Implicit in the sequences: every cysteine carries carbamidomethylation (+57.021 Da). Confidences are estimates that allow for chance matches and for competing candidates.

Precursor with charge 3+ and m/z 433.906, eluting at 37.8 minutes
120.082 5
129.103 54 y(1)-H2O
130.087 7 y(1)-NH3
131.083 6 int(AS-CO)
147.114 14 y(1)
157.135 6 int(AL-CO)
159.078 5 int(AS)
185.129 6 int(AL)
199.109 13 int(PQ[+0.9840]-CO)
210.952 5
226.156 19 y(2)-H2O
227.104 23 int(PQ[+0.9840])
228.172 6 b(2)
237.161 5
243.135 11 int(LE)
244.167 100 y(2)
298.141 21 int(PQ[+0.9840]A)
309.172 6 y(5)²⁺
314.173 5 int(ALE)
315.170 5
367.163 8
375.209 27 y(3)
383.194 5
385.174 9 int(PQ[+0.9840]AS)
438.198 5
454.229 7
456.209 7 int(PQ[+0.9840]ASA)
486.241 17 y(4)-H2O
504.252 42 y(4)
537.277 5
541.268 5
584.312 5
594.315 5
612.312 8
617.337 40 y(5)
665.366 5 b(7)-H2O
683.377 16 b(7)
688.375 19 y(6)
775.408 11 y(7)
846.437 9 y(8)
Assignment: VKPQ[+0.9840]ASALEMPK
Match confidence: almost certain, 99%
Monoisotopic mass: 1298.6904 Da
Source protein: Ethanolamine kinase 2 (ETNK2, Q9NVF9)
Organism: Homo sapiens
Stretches of unproven order: V1-K2, P3-Q4

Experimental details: Species of origin: Homo sapiens. The digesting enzyme was trypsin. Fragmentation mode: HCD.